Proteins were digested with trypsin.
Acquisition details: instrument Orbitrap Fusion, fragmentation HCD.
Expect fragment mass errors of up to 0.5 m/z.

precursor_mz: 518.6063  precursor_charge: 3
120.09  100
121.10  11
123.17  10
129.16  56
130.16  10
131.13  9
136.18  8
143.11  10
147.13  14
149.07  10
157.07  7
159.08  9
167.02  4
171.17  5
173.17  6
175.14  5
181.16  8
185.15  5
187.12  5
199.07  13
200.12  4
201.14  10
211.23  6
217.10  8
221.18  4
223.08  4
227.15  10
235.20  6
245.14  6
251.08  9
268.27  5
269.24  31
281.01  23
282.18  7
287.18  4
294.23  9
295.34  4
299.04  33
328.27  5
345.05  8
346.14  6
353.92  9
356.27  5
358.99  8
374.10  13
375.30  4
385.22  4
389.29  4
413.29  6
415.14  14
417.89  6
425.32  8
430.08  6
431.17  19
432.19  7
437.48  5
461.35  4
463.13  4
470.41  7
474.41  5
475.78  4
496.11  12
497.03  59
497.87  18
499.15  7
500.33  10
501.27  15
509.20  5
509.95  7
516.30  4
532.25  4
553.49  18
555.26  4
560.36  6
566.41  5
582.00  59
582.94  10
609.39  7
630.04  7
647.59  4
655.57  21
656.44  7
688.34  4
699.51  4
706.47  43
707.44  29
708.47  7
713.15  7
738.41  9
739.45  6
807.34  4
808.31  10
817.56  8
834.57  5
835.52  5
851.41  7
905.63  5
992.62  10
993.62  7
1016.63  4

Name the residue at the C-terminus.
K (lysine).

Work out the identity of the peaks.
147.13: y1 +K
294.23: y2 +F
425.32: y3 +M
496.11: y4 +A
609.39: y5 +I
706.47: y6 +P
353.92: y6^2+
834.57: y7 +K
417.89: y7^2+
905.63: y8 +A
992.62: y9 +S
497.03: y9^2+
553.49: y10^2+ +I
582.00: y11^2+ +G
655.57: y12^2+ +F
245.14: b2 +ED
129.16: y1-18
227.15: b2-18
374.10: b3-18
431.17: b4-18
217.10: a2
120.09: immonium F
375.30: b3-18 isotope
432.19: b4-18 isotope
993.62: y9 isotope

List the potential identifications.
EDFGISAKPIAMFK
Match confidence: 99%

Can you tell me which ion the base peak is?
m/z 120.09: immonium F, the immonium ion of phenylalanine.